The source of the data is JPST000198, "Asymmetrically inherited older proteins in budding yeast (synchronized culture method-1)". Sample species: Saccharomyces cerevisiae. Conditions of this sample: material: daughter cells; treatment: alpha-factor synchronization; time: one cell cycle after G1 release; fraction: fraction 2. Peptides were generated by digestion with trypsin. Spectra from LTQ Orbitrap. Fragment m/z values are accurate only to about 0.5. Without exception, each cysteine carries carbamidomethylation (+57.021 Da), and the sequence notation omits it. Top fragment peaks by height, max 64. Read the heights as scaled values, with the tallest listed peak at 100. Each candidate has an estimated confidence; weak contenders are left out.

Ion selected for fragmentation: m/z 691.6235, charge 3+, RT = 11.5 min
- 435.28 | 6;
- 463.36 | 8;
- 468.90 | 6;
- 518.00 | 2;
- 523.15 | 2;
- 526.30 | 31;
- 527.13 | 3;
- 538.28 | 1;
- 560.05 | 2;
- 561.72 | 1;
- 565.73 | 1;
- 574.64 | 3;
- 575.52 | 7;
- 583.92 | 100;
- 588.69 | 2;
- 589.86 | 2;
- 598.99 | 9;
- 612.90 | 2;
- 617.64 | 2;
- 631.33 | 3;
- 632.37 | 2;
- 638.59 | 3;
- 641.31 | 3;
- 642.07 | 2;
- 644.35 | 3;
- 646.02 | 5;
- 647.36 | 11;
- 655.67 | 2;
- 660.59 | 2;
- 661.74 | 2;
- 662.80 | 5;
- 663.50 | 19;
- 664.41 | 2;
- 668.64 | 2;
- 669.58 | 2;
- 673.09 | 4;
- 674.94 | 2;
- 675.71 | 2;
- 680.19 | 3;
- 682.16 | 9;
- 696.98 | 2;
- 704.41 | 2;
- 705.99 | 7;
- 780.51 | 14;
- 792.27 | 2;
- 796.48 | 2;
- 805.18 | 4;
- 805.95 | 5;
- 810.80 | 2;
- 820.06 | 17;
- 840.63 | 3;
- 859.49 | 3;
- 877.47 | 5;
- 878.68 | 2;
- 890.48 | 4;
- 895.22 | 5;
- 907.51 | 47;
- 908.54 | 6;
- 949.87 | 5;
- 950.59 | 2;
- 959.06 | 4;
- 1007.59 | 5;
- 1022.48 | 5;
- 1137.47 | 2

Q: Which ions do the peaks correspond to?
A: y3 = 463.36; y6 = 780.51; y8²⁺ = 526.30; y9²⁺ = 583.92; y11²⁺ = 705.99; y13²⁺ = 820.06; y15²⁺ = 959.06; b3 = 435.28; b5 = 663.50; b7 = 907.51; b8 = 1022.48; b9²⁺ = 589.86; b10²⁺ = 647.36; b13²⁺ = 805.95; b7-NH3 = 890.48; b11-H2O²⁺ = 682.16; b5 13C = 664.41; b7 13C = 908.54

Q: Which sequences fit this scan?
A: RYDIDEDDRDSTECQR
Confidence: very high, 99%